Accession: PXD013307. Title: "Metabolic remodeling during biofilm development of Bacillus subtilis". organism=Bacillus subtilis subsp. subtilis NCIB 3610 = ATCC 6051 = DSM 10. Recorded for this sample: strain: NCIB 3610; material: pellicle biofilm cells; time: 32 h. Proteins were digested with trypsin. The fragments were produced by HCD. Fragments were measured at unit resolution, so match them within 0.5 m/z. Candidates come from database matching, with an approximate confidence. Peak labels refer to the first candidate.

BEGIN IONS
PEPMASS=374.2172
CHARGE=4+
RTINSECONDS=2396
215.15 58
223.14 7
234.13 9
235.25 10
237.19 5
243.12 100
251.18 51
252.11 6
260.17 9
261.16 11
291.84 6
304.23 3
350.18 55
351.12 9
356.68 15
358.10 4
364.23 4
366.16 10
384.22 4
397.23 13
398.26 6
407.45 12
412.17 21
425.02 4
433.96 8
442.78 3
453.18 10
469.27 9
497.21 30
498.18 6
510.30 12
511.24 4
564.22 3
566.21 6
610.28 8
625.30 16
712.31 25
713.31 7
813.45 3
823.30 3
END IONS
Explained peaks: y2-17 = 243.12, b3 = 350.18, b2 = 251.18, b4 = 497.21, y6 = 712.31, b11^3+ = 412.17, y5 = 625.30, y6^2+ = 356.68, y3 = 397.23, y4 = 510.30, y7^2+ = 407.45, a4 = 469.27, b3 13C = 351.12, y2 = 260.17, b2-17 = 234.13, b5 = 610.28, a2 = 223.14, y6 13C = 713.31, b4 13C = 498.18, y4 13C = 511.24, y7 = 813.45, y8^2+ = 442.78
Peptide: IHVFIATSDIHLK
Conf.: firm, 99%
Modified residues: none; Elemental formula: C70H112N18O18; Source protein: 2-isopropylmalate synthase (leuA, P94565); Protein's organism: Bacillus subtilis; Order not fixed by the main ion series: I1-H2, L12-K13